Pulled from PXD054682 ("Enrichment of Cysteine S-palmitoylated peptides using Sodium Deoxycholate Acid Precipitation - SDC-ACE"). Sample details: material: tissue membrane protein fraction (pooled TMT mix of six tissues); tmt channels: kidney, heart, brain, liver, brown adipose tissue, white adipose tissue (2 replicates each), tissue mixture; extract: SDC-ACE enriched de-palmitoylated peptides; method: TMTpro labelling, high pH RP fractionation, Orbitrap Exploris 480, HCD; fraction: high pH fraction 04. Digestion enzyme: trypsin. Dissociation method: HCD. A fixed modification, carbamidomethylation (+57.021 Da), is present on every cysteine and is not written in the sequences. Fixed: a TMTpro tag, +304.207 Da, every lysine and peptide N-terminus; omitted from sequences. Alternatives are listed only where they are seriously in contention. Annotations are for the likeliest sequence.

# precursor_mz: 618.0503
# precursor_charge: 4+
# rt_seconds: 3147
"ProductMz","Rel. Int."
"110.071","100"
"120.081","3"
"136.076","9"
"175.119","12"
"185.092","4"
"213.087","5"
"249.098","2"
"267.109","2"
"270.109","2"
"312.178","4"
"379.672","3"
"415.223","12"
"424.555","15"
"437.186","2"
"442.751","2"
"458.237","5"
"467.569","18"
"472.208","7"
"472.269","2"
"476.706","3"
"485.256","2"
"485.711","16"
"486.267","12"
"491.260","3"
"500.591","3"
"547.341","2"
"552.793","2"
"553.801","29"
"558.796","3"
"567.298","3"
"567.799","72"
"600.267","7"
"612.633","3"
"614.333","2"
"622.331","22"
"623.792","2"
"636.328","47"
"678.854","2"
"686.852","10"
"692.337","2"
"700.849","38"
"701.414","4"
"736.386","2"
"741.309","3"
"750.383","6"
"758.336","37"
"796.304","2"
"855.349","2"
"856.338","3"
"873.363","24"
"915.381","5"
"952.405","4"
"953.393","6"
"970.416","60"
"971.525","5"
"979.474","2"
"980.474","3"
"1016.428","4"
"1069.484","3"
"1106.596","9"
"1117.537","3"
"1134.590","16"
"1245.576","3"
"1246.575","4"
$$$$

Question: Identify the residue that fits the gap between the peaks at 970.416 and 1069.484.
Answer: A gap of 99.068 fits valine (V), residue mass 99.068.

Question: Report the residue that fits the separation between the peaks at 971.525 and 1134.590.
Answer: The gap is 163.065, which matches tyrosine (Y), residue mass 163.063.

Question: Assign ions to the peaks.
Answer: 110.071: H immonium; 567.799: b6(2+); 970.416: y8; 636.328: b7(2+); 700.849: b8(2+); 758.336: y6; 873.363: y7; 467.569: b8(3+); 1134.590: b6; 485.711: y8(2+); 424.555: b7(3+); 486.267: b5(2+); 175.119: y1; 1106.596: a6; 136.076: Y immonium; 600.267: y4; 472.208: y3; 953.393: y8-17; 750.383: b9(2+); 213.087: PD internal; 971.525: b5; 185.092: PD-28 internal; 952.405: y8-18; 312.178: y2; 741.309: y6-17; 558.796: b6-18(2+); 476.706: y8-18(2+); 856.338: y7-17; 1069.484: y9; 500.591: b9(3+); 379.672: y6(2+); 120.081: F immonium; 692.337: b8-17(2+); 270.109: PDG internal; 442.751: b4(2+); 437.186: y7(2+); 855.349: y7-18; 267.109: HE internal; 249.098: HE-18 internal

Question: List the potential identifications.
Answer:
#1 RFFESYHEVPDGTQCHR [99%]

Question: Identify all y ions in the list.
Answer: y1, y2, y3, y4, y6, y7, y8 and y9.